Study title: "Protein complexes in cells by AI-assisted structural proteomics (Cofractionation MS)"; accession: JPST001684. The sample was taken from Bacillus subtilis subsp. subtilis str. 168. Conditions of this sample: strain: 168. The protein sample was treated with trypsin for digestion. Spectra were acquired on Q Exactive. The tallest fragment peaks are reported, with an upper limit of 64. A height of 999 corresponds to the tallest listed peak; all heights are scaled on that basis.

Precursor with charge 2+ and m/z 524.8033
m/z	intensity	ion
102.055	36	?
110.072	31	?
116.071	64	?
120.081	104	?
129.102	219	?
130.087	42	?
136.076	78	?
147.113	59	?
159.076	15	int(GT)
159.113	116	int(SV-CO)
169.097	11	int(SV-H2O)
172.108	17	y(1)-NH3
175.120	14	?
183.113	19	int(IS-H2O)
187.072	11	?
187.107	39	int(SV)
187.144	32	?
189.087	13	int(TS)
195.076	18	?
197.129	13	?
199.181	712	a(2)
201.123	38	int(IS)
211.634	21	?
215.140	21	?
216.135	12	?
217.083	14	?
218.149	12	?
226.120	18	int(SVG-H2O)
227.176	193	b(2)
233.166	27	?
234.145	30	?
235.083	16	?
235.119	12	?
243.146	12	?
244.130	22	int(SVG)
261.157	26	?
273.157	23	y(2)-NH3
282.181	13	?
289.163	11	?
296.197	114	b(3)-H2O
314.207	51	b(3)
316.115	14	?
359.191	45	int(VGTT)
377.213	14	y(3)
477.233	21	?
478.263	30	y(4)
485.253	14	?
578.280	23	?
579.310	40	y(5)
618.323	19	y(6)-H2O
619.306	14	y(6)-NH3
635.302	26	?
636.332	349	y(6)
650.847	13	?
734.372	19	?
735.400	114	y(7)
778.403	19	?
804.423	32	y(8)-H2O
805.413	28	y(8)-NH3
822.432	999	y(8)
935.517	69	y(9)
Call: IISVGTTSTR[Methyl]
Match confidence: 0.85
Lower-ranked matches: none of these [0.15]
Modifications: methylation on R10
Chemical formula: C44H81N13O16
Matched intensity: 74%
Taxon: Bacillus subtilis
Measured neutral mass: 1047.592 Da
Residues whose order the peaks leave open: S8-R10